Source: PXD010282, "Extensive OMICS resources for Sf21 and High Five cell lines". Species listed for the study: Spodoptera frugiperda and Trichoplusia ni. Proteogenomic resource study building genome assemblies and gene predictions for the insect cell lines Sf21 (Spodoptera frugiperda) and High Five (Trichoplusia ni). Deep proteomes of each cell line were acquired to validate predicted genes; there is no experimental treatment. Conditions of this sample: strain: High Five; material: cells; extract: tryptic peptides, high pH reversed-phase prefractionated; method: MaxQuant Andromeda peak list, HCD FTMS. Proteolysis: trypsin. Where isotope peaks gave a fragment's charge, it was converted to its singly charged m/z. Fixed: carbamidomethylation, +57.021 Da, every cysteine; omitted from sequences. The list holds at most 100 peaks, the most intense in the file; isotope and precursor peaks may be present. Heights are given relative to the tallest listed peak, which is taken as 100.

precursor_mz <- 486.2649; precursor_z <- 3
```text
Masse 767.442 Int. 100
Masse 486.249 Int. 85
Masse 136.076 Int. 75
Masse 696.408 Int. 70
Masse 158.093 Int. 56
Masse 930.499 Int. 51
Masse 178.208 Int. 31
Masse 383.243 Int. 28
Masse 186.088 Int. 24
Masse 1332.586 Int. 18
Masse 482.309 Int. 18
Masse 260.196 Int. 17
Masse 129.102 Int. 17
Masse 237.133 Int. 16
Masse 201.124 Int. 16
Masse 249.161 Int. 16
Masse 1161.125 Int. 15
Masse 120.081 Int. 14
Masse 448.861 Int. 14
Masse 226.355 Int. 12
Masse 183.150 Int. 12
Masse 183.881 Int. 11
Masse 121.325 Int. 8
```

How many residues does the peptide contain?
It contains 13 residues.

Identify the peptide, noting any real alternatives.
  NALDLYAN(deam)VVHVK 95%

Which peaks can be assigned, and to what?
y3+ +HVK 383.243
y4+ +V 482.309
y6+ +N(deam)V 696.408
y7+ +A 767.442
y8+ +Y 930.499
b2+ +NA 186.088
y1-H2O+ 129.102
a2+ 158.093
immonium Y 136.076

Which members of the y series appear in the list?
y3, y4, y6, y7 and y8.

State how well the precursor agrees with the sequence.
Against the calculated m/z of 486.2647, the error is +0.5 ppm.

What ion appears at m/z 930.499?
Assignment for m/z 930.499: y8+, i.e. the last 8 residues (YANVVHVK), charge 1+.

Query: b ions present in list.
b2.